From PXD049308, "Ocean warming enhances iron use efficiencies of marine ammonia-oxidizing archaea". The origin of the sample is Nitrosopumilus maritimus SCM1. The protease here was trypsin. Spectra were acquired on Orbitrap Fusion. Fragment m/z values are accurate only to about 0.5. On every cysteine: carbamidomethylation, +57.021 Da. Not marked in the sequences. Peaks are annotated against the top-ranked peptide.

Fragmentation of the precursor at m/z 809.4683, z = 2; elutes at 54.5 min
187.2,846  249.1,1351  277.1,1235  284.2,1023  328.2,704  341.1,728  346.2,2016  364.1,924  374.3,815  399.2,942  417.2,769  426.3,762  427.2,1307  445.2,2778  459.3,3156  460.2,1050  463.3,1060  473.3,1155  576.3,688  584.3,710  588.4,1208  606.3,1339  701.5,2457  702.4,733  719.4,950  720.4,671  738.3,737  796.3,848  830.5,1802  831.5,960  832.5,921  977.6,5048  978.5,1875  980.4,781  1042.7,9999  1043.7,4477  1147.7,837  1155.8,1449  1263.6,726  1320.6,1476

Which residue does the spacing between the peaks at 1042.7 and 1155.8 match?
Taking the difference yields 113.1, in agreement with leucine or isoleucine (L/I), residue mass 113.1.

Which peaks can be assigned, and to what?
459.3 is y4, 606.3 is y5, 719.4 is y6, 832.5 is y7, 417.2 is y7^2+, 473.3 is y8^2+, 1042.7 is y9, 1155.8 is y10, 277.1 is b2, 364.1 is b3, 463.3 is b4, 576.3 is b5, 588.4 is y5-H2O, 701.5 is y6-H2O, 346.2 is b3-H2O, 445.2 is b4-H2O, 249.1 is a2, 460.2 is y4 13C, 1043.7 is y9 13C

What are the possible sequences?
EFSVIPIILFPSQK
Reliability: very strong, 99%
Also possible: n/a

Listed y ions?
y4, y5, y6, y7, y8, y9 and y10.